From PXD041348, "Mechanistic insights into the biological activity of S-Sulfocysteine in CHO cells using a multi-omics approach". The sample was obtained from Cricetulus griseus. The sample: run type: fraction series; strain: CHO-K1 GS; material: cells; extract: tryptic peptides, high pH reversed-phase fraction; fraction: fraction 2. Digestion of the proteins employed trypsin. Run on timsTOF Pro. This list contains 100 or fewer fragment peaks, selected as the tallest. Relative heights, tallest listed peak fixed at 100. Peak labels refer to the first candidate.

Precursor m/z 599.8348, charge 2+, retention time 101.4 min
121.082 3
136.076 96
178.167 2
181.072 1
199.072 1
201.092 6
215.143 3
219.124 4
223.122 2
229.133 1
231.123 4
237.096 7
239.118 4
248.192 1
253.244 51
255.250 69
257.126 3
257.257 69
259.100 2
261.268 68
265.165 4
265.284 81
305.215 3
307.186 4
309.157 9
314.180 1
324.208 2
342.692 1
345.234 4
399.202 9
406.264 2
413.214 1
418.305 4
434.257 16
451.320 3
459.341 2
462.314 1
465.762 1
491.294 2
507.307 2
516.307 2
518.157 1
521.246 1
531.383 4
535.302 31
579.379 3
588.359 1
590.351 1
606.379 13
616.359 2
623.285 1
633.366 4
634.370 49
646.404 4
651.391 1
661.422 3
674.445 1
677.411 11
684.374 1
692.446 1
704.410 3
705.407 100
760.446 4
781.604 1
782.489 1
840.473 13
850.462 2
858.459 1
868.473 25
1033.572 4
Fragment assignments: imm Y at 136.08 | cleaved tag at 305.22 | a1 at 406.26 | b1 at 434.26 | a2 at 507.31 | b2 at 535.30 | a3 at 606.38 | b3-H2O at 616.36 | b3 at 634.37 | a4 at 677.41 | b4 at 705.41 | a5 at 840.47 | b5-H2O at 850.46 | b5 at 868.47
Matches:
* (tmtpro)-ETVAYLQA | 0.80